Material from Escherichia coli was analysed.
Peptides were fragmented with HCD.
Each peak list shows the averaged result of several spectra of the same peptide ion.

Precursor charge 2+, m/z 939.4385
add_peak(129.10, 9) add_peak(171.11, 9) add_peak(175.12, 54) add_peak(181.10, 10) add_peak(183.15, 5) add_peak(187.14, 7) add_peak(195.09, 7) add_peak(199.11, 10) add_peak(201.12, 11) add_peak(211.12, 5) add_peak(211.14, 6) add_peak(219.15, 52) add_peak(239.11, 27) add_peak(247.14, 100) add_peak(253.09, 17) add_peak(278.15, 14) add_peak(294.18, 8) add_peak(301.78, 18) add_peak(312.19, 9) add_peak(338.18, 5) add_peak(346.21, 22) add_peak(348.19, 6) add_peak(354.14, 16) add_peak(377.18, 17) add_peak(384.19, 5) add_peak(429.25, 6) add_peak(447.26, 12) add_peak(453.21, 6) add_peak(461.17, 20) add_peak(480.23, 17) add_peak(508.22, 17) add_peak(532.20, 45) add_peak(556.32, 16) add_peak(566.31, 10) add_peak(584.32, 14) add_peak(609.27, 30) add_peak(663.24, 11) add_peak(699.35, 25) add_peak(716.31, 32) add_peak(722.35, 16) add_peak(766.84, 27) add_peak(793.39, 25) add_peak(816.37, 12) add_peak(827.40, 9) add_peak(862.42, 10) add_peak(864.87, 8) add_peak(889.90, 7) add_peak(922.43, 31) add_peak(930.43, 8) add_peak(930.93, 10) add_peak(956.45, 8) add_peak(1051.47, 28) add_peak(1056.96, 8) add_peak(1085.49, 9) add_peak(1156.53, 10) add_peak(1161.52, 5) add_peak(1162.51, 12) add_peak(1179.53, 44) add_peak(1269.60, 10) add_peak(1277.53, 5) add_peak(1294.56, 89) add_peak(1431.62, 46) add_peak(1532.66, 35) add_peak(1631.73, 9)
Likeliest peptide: VFVTHDQEEALTMSDR (very strong)
Share of listed intensity explained: 80%
Bond coverage: 14 of 15
Protein's organism: Escherichia coli
Order taken from the database: S14-D15
Fragment assignments:
175.12  y(1) +R
377.18  y(3) +SD
508.22  y(4) +M
609.27  y(5) +T
722.35  y(6) +L
793.39  y(7) +A
922.43  y(8) +E
1051.47  y(9) +E
1179.53  y(10) +Q
1294.56  y(11) +D
1431.62  y(12) +H
716.31  y(12) 2+
1532.66  y(13) +T
766.84  y(13) 2+
1631.73  y(14) +V
816.37  y(14) 2+
889.90  y(15) 2+ +F
247.14  b(2) +VF
346.21  b(3) +V
447.26  b(4) +T
584.32  b(5) +H
699.35  b(6) +D
827.40  b(7) +Q
956.45  b(8) +E
1085.49  b(9) +E
1156.53  b(10) +A
1269.60  b(11) +L
453.21  y(8)-NH3 2+
1161.52  y(10)-H2O
1162.51  y(10)-NH3
1277.53  y(11)-NH3
429.25  b(4)-H2O
566.31  b(5)-H2O
219.15  a(2)
556.32  a(5)
930.43  prec-H2O 2+
930.93  prec-NH3 2+
201.12  internal VT
211.12  internal TH-CO
239.11  internal TH
253.09  internal HD
338.18  internal VTH
348.19  internal FVT
354.14  internal THD